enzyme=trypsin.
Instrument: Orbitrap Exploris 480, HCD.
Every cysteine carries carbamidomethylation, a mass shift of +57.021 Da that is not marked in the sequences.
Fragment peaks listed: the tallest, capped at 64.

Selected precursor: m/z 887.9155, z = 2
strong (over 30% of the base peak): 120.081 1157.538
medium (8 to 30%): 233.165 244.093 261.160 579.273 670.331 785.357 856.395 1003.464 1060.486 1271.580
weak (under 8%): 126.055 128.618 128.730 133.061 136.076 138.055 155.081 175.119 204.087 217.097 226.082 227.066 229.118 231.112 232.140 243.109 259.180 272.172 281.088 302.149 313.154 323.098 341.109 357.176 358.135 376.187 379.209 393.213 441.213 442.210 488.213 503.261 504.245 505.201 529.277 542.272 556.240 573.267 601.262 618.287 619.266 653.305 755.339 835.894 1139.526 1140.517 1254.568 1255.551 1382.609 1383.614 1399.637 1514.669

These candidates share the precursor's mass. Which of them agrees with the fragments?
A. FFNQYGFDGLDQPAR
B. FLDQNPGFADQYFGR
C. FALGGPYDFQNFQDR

The answer is B. b and y ions with a match: 1 for A, 18 for B and 1 for C.

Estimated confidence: very strong
Fragment ions:
- y10, 1157.538
- Imm-F, 120.081
- a2, 233.165
- y5, 670.331
- y7, 856.395
- y11, 1271.580
- y9, 1060.486
- b2, 261.160
- internal-DQ, 244.093
- y6, 785.357
- y8, 1003.464
- y10++, 579.273
- b3, 376.187
- y2, 232.140
- internal-DQN, 358.135
- y13, 1514.669
- y3, 379.209
- y4, 542.272
- y1, 175.119
- y10-NH3, 1140.517
- internal-QN, 243.109
- b4, 504.245
- b5, 618.287
- y12, 1399.637
- b5-NH3, 601.262
- internal-PGFAD, 488.213
- y5-NH3, 653.305
- y12-NH3 iso1, 1383.614
- internal-PG, 155.081
- y12-NH3, 1382.609
- internal-LD, 229.118
- internal-LDQ, 357.176
- y10-H2O, 1139.526
- Imm-Y, 136.076
- internal-PGF, 302.149
- b7-NH3, 755.339